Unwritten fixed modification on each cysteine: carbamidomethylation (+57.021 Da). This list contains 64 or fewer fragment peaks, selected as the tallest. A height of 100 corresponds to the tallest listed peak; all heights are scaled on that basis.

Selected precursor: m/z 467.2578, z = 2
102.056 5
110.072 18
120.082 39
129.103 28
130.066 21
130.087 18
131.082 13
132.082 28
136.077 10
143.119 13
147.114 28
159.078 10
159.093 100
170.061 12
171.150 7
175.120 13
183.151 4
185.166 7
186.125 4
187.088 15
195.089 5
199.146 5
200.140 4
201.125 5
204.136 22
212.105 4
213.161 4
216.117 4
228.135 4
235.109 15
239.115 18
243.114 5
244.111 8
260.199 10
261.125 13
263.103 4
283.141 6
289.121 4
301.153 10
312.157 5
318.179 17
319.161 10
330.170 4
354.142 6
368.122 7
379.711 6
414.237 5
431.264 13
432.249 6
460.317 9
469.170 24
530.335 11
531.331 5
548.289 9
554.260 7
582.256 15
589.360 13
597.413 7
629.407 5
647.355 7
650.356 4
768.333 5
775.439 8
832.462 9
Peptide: TGWESLLK
Confidence in the match: secure, 99%
Modifications: none
Calculated monoisotopic mass: 932.4967 Da
Cleavages seen: 6 of 7
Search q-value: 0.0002
Protein match: Exomer complex subunit (BUD7, Q59N76)
Protein positions: 433-440
Organism: Candida albicans
Precursor neutral mass: 932.501 Da
Order not shown by the fragments: S5-L6
Peak identities:
- 147.114: y(1)
- 260.199: y(2)
- 460.317: y(4)
- 589.360: y(5)
- 775.439: y(6)
- 832.462: y(7)
- 159.078: b(2)
- 129.103: y(1)-H2O
- 130.087: y(1)-NH3
- 379.711: y(6)-NH3++
- 131.082: a(2)
- 312.157: internal-ESL-H2O
- 330.170: internal-ESL
- 102.056: imm. E
- 159.093: imm. W
Probable co-eluting peptide: THDDLWVVLNGK (3+), giving y(2) 204.136, b(2) 239.115, y(3) 318.179, b(3) 354.142, y(4) 431.264, b(4) 469.170, y(5) 530.335, b(5) 582.256, b(6) 768.333

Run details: In terms of species, the sample is from Candida albicans. Sample conditions: material: isolated mitochondria; extract: FASP trypsin digest. The digestion used trypsin. Measured on LTQ Orbitrap Elite (HCD).